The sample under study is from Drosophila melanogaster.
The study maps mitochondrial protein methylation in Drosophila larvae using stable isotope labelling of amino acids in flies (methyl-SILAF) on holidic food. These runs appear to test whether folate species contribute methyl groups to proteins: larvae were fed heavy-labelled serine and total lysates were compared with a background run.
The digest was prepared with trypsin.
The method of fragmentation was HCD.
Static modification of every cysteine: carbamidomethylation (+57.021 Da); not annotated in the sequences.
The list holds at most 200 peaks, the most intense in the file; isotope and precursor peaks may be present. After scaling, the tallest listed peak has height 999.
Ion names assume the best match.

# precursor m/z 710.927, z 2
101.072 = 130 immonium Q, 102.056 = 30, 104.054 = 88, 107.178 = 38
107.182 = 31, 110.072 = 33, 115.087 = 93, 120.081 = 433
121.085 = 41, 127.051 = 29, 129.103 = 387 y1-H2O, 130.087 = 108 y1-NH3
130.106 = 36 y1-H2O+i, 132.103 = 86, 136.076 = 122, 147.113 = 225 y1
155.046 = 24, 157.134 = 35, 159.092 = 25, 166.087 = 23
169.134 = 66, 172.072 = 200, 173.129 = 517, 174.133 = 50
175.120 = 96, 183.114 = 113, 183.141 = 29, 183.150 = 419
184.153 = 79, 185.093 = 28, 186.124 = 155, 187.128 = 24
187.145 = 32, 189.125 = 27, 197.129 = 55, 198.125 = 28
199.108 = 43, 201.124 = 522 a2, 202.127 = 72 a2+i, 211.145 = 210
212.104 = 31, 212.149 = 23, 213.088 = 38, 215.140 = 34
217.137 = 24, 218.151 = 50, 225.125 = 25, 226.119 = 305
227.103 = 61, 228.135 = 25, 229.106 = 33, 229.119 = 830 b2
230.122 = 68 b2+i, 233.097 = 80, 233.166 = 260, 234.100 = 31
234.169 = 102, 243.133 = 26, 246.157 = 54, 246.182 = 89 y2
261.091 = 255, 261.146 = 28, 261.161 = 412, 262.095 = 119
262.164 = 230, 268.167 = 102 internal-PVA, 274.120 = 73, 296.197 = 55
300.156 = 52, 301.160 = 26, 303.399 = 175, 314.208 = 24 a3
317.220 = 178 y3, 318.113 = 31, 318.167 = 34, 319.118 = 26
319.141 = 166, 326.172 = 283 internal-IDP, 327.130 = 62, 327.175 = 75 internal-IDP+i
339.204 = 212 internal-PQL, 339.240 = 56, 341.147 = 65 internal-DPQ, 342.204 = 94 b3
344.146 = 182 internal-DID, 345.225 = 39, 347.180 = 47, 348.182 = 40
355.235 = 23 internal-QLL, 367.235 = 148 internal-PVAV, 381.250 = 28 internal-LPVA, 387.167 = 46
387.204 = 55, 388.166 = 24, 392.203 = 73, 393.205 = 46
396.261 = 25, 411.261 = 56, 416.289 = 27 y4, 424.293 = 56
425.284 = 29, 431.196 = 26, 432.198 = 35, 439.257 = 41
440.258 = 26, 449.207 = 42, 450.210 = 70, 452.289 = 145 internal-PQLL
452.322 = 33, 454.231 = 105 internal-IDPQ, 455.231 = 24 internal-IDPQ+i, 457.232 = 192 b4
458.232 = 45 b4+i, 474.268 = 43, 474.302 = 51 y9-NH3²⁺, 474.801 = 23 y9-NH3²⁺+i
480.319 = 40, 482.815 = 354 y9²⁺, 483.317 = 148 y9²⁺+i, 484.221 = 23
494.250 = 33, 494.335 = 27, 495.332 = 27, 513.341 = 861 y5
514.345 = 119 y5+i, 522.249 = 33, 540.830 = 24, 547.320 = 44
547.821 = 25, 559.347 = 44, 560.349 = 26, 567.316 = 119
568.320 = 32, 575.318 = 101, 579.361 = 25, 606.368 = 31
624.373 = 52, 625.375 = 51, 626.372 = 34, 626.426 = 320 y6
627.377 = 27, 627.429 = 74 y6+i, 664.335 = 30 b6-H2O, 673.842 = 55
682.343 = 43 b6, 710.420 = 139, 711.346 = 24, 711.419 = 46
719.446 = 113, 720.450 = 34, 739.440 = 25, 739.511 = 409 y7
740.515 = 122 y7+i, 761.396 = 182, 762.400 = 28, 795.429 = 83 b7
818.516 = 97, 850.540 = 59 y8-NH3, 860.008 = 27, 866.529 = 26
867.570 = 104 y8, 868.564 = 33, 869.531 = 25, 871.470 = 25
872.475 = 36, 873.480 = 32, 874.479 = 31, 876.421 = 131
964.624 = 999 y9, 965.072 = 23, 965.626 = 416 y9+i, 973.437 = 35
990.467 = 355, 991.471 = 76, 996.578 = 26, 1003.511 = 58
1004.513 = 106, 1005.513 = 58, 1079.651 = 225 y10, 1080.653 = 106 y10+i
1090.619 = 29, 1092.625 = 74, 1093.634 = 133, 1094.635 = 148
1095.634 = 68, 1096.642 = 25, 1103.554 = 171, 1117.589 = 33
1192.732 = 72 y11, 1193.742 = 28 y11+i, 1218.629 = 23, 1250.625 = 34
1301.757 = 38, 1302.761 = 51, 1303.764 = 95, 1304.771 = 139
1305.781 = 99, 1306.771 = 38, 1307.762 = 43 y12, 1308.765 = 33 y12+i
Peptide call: IDIDPQLLPVAVK [0.99]
Monoisotopic mass: 1419.8337 Da
Intensity explained: 45%
Bond coverage: 12 of 12
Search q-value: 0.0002
From protein: Large ribosomal subunit protein mL40 (mRpL40, Q9VGP7)
Protein positions: 156-168
Organism: Drosophila melanogaster
Measured neutral mass: 1419.839 Da
Cleavage: one end was not made by the enzyme
Residues the ladder does not order: none